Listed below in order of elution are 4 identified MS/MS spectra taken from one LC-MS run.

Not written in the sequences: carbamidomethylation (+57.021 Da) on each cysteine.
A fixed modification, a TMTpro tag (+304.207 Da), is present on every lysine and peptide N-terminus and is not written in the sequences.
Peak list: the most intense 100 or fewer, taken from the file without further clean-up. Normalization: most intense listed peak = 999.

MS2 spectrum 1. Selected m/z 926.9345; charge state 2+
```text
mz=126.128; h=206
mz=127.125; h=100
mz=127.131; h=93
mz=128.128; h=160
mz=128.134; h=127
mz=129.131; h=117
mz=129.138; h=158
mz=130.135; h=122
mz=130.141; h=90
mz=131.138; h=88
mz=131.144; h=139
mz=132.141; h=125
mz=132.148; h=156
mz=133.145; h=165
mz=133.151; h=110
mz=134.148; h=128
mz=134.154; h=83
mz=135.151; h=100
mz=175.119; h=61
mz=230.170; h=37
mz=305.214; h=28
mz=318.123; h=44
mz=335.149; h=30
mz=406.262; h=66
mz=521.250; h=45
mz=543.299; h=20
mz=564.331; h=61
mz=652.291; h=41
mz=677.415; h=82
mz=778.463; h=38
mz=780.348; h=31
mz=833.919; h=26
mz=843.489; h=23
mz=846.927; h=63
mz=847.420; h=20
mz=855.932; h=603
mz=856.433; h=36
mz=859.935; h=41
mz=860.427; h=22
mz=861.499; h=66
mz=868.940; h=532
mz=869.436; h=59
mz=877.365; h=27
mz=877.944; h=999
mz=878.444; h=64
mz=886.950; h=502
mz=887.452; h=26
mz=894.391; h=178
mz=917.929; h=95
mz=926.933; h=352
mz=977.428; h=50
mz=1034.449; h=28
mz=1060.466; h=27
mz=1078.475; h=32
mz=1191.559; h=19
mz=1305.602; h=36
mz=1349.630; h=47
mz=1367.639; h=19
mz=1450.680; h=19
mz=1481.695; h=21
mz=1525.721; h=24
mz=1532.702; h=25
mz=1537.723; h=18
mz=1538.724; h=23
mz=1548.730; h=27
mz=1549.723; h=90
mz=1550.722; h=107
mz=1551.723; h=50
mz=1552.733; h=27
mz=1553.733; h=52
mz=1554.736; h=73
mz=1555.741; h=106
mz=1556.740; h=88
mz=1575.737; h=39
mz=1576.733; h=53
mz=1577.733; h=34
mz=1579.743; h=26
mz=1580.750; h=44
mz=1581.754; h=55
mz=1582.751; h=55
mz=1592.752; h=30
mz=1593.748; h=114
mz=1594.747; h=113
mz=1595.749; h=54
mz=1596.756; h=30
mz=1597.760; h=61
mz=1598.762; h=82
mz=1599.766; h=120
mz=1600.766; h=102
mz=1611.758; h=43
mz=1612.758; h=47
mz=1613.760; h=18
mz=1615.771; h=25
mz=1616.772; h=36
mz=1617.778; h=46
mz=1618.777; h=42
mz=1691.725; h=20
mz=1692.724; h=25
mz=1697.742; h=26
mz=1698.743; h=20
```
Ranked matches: {"TGTLTT(ph)NQMSVCR": "99%"}
Fragment assignments: 126.128 [reporter], 127.125 [reporter], 127.131 [reporter], 128.128 [reporter], 128.134 [reporter], 129.131 [reporter], 129.138 [reporter], 130.135 [reporter], 130.141 [reporter], 131.138 [reporter], 131.144 [reporter], 132.141 [reporter], 132.148 [reporter], 133.145 [reporter], 133.151 [reporter], 134.148 [reporter], 134.154 [reporter], 135.151 [reporter], 175.119 [y1], 305.214 [whole tag], 318.123 [y2-NH3], 335.149 [y2], 406.262 [b1], 521.250 [y4], 564.331 [b3], 652.291 [y5], 677.415 [b4], 778.463 [b5], 780.348 [y6], 861.499 [b6-H3PO4], 877.365 [y7-NH3], 877.944 [p-H3PO4^2], 878.444 [p-H3PO4^2 13C], 894.391 [y7], 917.929 [p-H2O^2], 926.933 [p^2], 977.428 [y8-H3PO4], 1078.475 [y9-H3PO4], 1191.559 [y10-H3PO4], 1349.630 [y12-H3PO4]

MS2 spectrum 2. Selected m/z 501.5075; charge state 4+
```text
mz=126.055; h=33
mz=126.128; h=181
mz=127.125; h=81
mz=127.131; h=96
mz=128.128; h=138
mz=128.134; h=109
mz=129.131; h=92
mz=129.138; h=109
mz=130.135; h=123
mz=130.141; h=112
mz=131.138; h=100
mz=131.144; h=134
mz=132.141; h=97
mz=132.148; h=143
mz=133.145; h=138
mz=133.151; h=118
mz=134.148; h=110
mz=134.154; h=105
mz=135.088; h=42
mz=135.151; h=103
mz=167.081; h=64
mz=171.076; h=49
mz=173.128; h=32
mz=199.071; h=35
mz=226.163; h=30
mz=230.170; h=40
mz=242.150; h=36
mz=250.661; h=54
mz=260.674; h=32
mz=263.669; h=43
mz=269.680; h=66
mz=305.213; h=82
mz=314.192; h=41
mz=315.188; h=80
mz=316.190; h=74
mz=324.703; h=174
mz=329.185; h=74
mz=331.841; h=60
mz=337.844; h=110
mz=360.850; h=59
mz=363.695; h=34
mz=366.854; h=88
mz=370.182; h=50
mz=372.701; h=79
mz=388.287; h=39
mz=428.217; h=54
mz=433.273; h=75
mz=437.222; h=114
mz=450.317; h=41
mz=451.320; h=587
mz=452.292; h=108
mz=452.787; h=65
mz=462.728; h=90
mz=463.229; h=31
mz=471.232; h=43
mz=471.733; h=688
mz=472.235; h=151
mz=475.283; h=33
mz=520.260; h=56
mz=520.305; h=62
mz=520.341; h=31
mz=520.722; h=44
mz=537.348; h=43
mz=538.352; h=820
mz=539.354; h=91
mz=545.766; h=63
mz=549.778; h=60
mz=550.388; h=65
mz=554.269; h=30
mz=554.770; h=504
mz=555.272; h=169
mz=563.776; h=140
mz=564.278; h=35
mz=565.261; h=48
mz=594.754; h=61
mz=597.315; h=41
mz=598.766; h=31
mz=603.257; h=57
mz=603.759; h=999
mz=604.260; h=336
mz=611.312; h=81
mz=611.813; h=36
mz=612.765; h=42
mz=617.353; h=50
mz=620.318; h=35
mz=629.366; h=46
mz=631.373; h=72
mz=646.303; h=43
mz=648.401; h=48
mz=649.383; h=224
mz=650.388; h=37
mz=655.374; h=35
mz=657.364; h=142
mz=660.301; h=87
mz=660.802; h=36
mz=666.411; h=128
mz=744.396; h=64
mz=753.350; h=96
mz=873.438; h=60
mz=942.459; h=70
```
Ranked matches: {"QSHSES(ph)PSLQSK": "99%"}
Fragment assignments: 126.128 [reporter], 127.125 [reporter], 127.131 [reporter], 128.128 [reporter], 128.134 [reporter], 129.131 [reporter], 129.138 [reporter], 130.135 [reporter], 130.141 [reporter], 131.138 [reporter], 131.144 [reporter], 132.141 [reporter], 132.148 [reporter], 133.145 [reporter], 133.151 [reporter], 134.148 [reporter], 134.154 [reporter], 135.151 [reporter], 226.163 [y1^2], 242.150 [LQ internal], 260.674 [y2-H2O^2], 269.680 [y2^2], 305.213 [whole tag], 324.703 [y3-H2O^2], 329.185 [b3^2], 363.695 [b4-H2O^2], 372.701 [b4^2], 428.217 [b5-H2O^2], 433.273 [b1], 437.222 [b5^2], 451.320 [y1], 471.733 [b6-H3PO4^2], 472.235 [b6-H3PO4^2 13C], 520.260 [b7-H3PO4^2], 520.305 [b2], 520.341 [y2-H2O], 520.722 [b6^2], 538.352 [y2], 539.354 [y2 13C], 563.776 [b8-H3PO4^2], 564.278 [b8-H3PO4^2 13C], 603.759 [b8-H2O^2], 604.260 [b8-H2O^2 13C], 612.765 [b8^2], 620.318 [b9-H3PO4^2], 629.366 [a3], 648.401 [y3-H2O], 649.383 [y3-NH3], 650.388 [y3-NH3 13C], 657.364 [b3], 660.301 [b9-H2O^2], 660.802 [b9-H2O^2 13C], 666.411 [y3], 744.396 [b4], 873.438 [b5], 942.459 [b6-H3PO4]

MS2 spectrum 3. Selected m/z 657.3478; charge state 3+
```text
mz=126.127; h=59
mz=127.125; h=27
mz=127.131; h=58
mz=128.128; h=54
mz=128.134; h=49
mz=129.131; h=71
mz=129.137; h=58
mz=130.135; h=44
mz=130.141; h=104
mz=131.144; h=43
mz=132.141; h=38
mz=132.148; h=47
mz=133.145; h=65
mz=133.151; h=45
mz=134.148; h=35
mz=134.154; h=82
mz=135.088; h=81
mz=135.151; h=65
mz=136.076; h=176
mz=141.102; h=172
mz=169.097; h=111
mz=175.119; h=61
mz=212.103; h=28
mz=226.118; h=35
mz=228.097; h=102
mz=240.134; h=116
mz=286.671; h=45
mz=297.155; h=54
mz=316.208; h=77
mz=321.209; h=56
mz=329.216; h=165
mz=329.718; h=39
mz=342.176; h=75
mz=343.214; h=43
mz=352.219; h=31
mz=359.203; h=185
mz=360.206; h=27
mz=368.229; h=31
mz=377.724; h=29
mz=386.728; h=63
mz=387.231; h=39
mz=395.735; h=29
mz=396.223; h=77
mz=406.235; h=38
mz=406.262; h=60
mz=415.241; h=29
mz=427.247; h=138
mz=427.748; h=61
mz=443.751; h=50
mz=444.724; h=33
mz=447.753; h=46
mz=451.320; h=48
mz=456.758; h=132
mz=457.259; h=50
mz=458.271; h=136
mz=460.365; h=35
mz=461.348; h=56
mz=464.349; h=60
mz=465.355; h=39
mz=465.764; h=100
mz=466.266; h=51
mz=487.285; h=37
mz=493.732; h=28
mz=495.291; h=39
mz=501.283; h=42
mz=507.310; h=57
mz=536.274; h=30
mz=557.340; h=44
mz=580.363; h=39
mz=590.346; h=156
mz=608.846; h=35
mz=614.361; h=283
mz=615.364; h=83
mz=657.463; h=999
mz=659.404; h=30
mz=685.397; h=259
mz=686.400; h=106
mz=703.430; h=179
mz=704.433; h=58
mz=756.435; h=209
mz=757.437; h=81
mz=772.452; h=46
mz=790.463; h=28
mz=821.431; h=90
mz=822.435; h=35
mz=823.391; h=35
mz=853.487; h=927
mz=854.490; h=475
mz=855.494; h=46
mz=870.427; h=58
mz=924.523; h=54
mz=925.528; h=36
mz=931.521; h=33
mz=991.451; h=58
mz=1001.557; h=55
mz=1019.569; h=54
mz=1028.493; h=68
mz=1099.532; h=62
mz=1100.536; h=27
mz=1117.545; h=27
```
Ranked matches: {"TTT(ph)LSGTAPAAGVVPSR": "90%", "TT(ph)TLSGTAPAAGVVPSR": "5%"}
Fragment assignments (first sequence): 126.127 [reporter], 127.125 [reporter], 127.131 [reporter], 128.128 [reporter], 128.134 [reporter], 129.131 [reporter], 129.137 [reporter], 130.135 [reporter], 130.141 [reporter], 131.144 [reporter], 132.141 [reporter], 132.148 [reporter], 133.145 [reporter], 133.151 [reporter], 134.148 [reporter], 134.154 [reporter], 135.151 [reporter], 141.102 [AP-CO internal], 169.097 [AP internal], 175.119 [y1], 240.134 [APA internal], 297.155 [PAAG internal], 342.176 [y3-NH3], 359.203 [y3], 360.206 [y3 13C], 396.223 [PAAGV internal], 406.262 [b1], 427.247 [y9^2], 427.748 [y9^2 13C], 458.271 [y4], 495.291 [PAAGVV internal], 507.310 [b2], 557.340 [y5], 590.346 [b3-H3PO4], 614.361 [y6], 615.364 [y6 13C], 685.397 [y7], 686.400 [y7 13C], 703.430 [b4-H3PO4], 704.433 [b4-H3PO4 13C], 756.435 [y8], 757.437 [y8 13C], 790.463 [b5-H3PO4], 853.487 [y9], 854.490 [y9 13C], 855.494 [y9 13C2], 870.427 [b5-H2O], 924.523 [y10], 925.528 [y10 13C], 1019.569 [b8-H3PO4], 1028.493 [b7-H2O], 1099.532 [b8-H2O], 1100.536 [b8-H2O 13C], 1117.545 [b8]

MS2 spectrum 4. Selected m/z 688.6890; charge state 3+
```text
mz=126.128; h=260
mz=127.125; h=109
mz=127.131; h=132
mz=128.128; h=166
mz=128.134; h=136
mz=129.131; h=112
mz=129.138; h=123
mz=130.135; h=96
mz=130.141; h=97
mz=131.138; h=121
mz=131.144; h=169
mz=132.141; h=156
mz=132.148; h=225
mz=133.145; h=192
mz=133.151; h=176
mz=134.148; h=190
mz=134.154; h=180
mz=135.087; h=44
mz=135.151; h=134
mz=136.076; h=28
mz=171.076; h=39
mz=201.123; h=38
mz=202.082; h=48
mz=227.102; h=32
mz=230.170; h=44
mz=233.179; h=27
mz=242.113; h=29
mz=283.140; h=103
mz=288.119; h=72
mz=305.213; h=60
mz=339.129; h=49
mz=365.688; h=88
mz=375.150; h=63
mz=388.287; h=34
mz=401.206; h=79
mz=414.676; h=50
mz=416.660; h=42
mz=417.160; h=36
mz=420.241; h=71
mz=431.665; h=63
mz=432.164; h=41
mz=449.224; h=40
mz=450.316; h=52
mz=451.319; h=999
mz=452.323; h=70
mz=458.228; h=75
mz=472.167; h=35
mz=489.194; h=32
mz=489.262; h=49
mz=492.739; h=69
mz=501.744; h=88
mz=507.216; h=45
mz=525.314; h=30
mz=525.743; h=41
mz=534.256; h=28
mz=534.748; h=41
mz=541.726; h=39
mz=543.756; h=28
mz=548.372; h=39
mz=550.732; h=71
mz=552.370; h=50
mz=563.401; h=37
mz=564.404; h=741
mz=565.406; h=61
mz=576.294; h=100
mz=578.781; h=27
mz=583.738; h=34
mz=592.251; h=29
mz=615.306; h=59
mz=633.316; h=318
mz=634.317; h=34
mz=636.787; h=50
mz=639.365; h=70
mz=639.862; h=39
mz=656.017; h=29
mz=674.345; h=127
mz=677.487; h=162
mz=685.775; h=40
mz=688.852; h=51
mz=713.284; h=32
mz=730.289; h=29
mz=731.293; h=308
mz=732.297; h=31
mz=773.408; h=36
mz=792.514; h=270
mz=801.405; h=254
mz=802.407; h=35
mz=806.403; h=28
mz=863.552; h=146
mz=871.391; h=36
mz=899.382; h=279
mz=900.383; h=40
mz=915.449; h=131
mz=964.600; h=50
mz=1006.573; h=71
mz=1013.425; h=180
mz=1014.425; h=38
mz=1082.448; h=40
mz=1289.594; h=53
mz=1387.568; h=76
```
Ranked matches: {"DS(ph)SGPANSTADLLK": "85%", "DSS(ph)GPANSTADLLK": "10%"}
Fragment assignments (first sequence): 126.128 [reporter], 127.125 [reporter], 127.131 [reporter], 128.128 [reporter], 128.134 [reporter], 129.131 [reporter], 129.138 [reporter], 130.135 [reporter], 130.141 [reporter], 131.138 [reporter], 131.144 [reporter], 132.141 [reporter], 132.148 [reporter], 133.145 [reporter], 133.151 [reporter], 134.148 [reporter], 134.154 [reporter], 135.151 [reporter], 202.082 [NS internal], 242.113 [SGP internal], 283.140 [PAN internal], 288.119 [TAD internal], 305.213 [whole tag], 375.150 [STAD internal], 401.206 [TADL internal], 420.241 [b1], 451.319 [y1], 452.323 [y1 13C], 489.262 [b2-H3PO4], 564.404 [y2], 565.406 [y2 13C], 576.294 [b3-H3PO4], 633.316 [b4-H3PO4], 634.317 [b4-H3PO4 13C], 677.487 [y3], 713.284 [b4-H2O], 731.293 [b4], 732.297 [b4 13C], 792.514 [y4], 801.405 [b6-H3PO4], 802.407 [b6-H3PO4 13C], 863.552 [y5], 871.391 [a6], 899.382 [b6], 900.383 [b6 13C], 915.449 [b7-H3PO4], 964.600 [y6], 1013.425 [b7], 1014.425 [b7 13C], 1082.448 [b8-H2O], 1289.594 [b11-H3PO4], 1387.568 [b11]

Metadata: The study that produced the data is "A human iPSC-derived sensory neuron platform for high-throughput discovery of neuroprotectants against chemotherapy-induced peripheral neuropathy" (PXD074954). Source species: Homo sapiens. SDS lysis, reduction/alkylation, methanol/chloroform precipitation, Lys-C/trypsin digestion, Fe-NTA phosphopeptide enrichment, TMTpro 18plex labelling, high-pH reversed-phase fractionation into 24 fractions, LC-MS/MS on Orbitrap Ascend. Sample conditions: run type: fraction series; extract: Fe-NTA phosphopeptide enrichment; fraction: 4. The proteins had been digested by trypsin. Acquisition details: instrument Orbitrap Ascend, fragmentation HCD.